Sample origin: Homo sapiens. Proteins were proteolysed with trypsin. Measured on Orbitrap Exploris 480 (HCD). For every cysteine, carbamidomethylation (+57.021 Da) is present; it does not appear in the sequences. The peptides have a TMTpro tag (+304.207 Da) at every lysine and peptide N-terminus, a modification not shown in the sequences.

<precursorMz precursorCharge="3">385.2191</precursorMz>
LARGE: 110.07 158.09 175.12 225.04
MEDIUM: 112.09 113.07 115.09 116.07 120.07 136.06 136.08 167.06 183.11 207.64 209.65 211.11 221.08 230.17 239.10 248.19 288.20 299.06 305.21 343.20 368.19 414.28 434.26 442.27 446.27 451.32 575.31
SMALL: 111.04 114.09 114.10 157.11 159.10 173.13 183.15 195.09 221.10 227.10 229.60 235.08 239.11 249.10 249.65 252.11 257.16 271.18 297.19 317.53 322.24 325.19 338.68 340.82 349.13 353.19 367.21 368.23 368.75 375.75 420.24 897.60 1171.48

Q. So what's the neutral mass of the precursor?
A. 1152.635 Da, found by subtracting 1.00728 from the m/z and multiplying the difference by 3.

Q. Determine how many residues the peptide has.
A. It has 7 residues.

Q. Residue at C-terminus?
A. R = arginine.

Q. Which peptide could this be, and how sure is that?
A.
- HHEASIR, 0.95

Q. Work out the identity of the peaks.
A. y1 175.12, y2 288.20, y4 446.27, y5 575.31, b1 442.27, y1-H2O 157.11, y1-NH3 158.09, y2-NH3 271.18, a1 414.28, H immonium 110.07, R-NH3 immonium 112.09, cleaved tag 305.21

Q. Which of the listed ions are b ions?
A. b1.

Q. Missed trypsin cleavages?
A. None present.

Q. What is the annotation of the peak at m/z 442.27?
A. The peak at m/z 442.27 is assigned to b1, which represents the first residue (H), charge 1+.

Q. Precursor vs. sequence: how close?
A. By calculation the m/z is 385.2181, which means an error of +2.6 ppm.